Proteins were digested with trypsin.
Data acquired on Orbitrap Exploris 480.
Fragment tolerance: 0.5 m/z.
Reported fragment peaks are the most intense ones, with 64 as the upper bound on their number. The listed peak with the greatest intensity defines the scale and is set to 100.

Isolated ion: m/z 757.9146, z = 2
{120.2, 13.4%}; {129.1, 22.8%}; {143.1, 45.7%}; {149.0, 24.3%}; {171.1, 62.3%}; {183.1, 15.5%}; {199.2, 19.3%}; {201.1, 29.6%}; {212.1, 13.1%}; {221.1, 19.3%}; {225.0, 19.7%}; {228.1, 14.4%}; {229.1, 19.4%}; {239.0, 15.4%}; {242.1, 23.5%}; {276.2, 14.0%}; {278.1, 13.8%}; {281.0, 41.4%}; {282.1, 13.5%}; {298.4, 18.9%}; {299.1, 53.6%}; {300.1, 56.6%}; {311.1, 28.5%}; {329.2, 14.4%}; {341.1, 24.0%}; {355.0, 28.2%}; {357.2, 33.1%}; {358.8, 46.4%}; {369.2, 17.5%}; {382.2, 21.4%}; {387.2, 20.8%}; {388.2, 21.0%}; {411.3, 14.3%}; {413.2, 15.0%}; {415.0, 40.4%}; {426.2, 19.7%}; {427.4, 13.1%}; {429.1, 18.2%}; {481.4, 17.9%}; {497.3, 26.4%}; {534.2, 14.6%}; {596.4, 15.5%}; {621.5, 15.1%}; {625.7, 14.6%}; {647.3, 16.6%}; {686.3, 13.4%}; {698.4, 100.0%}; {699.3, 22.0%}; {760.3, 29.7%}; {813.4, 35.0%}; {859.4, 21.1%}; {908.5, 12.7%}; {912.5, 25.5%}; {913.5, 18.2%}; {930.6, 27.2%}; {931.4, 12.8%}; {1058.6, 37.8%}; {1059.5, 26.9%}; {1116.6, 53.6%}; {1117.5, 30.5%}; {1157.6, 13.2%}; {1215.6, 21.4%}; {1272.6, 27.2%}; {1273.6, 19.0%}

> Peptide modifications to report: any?
No modifications to list.

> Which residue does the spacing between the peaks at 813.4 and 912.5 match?
The match is valine (V): gap 99.1, residue mass 99.1.

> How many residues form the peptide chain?
The peptide is 15 residues long.

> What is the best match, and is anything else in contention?
1. AVEVGFVDPNVAVAK 0.99

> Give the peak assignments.
- 388.2: y4
- 698.4: y7
- 813.4: y8
- 912.5: y9
- 1059.5: y10
- 1116.6: y11
- 1215.6: y12
- 171.1: b2
- 300.1: b3
- 129.1: y1-H2O
- 201.1: y2-NH3
- 143.1: a2
- 699.3: y7 isotope
- 913.5: y9 isotope
- 1117.5: y11 isotope

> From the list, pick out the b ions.
b2 and b3.

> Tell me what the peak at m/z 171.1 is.
The ion b2 gives the peak at m/z 171.1; it corresponds to the first 2 residues (AV), charge 1+.

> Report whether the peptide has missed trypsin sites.
There are none.